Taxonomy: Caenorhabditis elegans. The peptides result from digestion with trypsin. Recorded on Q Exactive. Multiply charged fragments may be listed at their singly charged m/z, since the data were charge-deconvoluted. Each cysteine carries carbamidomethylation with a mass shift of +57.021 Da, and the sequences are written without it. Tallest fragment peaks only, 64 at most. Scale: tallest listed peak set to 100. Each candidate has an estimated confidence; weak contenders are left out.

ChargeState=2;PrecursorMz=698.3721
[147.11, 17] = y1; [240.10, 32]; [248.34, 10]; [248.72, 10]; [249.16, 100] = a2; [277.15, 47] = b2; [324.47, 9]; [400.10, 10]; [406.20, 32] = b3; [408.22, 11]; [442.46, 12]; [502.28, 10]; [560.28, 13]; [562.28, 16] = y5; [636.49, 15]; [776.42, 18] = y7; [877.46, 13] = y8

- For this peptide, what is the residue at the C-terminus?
  Lysine [K].

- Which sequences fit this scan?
  - LYELTTISAEQK (0.99)

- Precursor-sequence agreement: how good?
  Using the theoretical m/z of 698.3719, one obtains an error of +0.2 ppm.

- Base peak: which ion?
  The peak at m/z 249.16 is assigned to a2, which represents the first 2 residues (LY), charge 1+, minus CO.